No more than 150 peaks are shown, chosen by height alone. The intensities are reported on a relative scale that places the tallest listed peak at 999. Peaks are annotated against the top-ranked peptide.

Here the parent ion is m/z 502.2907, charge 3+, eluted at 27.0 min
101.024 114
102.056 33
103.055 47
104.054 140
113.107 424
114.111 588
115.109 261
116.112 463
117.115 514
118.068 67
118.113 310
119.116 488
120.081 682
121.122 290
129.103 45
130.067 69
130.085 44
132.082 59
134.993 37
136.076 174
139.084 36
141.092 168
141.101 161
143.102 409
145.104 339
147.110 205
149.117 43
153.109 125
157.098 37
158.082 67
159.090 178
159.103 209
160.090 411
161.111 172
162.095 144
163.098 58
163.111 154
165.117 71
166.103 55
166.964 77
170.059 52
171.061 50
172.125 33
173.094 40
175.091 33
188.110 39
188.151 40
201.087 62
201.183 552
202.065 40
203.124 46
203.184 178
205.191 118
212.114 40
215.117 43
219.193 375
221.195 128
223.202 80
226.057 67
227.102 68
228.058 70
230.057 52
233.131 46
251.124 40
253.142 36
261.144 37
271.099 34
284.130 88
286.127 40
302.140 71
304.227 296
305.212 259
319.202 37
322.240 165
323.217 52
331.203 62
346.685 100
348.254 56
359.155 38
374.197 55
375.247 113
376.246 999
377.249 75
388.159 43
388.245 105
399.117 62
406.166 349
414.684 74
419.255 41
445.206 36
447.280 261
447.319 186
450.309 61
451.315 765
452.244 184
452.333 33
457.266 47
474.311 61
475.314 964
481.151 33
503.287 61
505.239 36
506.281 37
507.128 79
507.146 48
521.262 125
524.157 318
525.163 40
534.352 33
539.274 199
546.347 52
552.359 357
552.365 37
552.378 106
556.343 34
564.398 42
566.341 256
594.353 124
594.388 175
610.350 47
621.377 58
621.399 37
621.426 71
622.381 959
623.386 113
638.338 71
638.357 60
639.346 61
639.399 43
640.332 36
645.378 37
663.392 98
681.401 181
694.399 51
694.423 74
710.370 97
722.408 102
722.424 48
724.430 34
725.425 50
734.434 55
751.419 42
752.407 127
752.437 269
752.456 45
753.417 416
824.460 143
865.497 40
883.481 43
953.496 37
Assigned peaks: y1 +K[+304.2054] = 451.315; y2 +T = 552.359; y3 +E = 681.401; y4 +A = 752.437; y5 +M = 883.481; b1 +[+304.2054]-A = 376.246; b2 +V = 475.314; b3 +F = 622.381; b4 +M = 753.417; b5 +A = 824.460; b6 +E = 953.496; y2-H2O = 534.352; y3-H2O = 663.392; y4-H2O = 734.434; a1 = 348.254; a2 = 447.319; a3 = 594.388; a4 = 725.425; immonium M = 104.054; intact tag = 305.212; reporter = 113.107; reporter = 114.111; reporter = 115.109; reporter = 116.112; reporter = 117.115; reporter = 118.113; reporter = 119.116; reporter = 121.122; b1 isotope = 377.249; b3 isotope = 623.386
Putative IDs: {"[+304.2054]-AVFMAETK[+304.2054]": "99%"}
Calculated monoisotopic mass: 1503.8581 Da
Mass error: -5.2 ppm
Explained intensity: 44%
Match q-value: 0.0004
Protein's organism: Mus musculus
Neutral mass: 1503.850 Da

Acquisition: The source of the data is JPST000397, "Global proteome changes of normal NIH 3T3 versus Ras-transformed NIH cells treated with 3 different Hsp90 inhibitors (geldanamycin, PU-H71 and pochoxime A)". Sample origin: Mus musculus. Sample details: material: cultured fibroblast cells; time: 24 h treatment; medium: DMEM with 10% fetal bovine serum; mixed in run: normal NIH-3T3 and Ras-transformed NIH-3T3 cells treated with vehicle (DMSO), geldanamycin, PU-H71 or pochoxime A. The protease used was trypsin. Which instrument? TripleTOF 5600.